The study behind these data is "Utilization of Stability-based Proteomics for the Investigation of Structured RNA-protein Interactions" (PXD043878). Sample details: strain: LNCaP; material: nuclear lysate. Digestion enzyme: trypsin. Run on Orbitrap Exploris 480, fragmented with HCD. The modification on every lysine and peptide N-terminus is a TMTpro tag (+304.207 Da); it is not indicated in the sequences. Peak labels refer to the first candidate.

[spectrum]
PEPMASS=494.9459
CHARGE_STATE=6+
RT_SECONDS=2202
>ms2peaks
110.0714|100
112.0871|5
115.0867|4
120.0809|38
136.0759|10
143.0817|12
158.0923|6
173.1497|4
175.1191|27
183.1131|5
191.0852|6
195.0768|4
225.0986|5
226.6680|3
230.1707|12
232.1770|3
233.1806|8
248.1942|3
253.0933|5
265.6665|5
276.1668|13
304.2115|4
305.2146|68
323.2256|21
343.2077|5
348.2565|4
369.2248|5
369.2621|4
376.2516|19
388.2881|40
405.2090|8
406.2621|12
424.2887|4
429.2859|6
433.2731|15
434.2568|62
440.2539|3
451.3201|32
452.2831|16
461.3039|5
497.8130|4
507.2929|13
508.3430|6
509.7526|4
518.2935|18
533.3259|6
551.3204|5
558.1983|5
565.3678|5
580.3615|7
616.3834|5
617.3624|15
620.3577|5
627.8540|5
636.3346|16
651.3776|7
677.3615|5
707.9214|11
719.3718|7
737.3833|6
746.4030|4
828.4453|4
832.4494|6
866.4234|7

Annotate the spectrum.
451.3201  y1
304.2115  y2(2+)
429.2859  y4(2+)
551.3204  y6(2+)
651.3776  y8(2+)
707.9214  y9(2+)
616.3834  y10(3+)
434.2568  b1
533.3259  b2
620.3577  b3
866.4234  b5
832.4494  b9(2+)
406.2621  a1
110.0714  imm H
112.0871  imm R-NH3
305.2146  tag ion

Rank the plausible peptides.
- EVSMDDHKLSLDELHRK, high

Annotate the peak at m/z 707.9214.
Ion y9(2+) is the peak at m/z 707.9214: the last 9 residues (LSLDELHRK), charge 2+.